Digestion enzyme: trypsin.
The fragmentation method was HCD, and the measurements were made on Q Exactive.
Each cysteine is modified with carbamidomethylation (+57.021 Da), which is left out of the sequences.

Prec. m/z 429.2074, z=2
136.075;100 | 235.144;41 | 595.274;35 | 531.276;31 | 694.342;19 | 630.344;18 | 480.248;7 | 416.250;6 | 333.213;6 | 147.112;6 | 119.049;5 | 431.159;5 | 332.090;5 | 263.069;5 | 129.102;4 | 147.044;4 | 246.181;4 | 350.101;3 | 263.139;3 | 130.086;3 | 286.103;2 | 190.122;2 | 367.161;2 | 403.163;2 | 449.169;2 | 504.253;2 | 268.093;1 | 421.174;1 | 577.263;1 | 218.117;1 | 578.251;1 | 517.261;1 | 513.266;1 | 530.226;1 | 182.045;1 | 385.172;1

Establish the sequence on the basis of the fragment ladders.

The precursor is at m/z 429.2074, its charge is 2+, and its neutral mass is 856.400 Da.

y series | from C-terminus | start H2O + H+ (19.018):
y1 147.112: +128.094 = K
y2 246.181: +99.069 = V
y3 333.213: +87.032 = S
y4 480.248: +147.035 = M(+15.99)
y5 595.274: +115.026 = D
y6 694.342: +99.068 = V
Beyond the last y ion, up to the whole peptide (MH+): 163.07 = Y

Calculated mass 856.400 Da; matched peptide YVDM(ox)SVK.

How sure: 0.99
Peak annotations: 136.075 Imm-Y, 235.144 a2, 595.274 y5, 531.276 y5-CH4SO, 694.342 y6, 630.344 y6-CH4SO, 480.248 y4, 416.250 y4-CH4SO, 333.213 y3, 147.112 y1, 332.090 internal-DM(ox)S-H2O, 263.069 internal-DM(ox), 129.102 y1-H2O, 246.181 y2, 350.101 internal-DM(ox)S, 263.139 b2, 130.086 y1-NH3, 449.169 internal-VDM(ox)S, 577.263 y5-H2O, 578.251 y5-NH3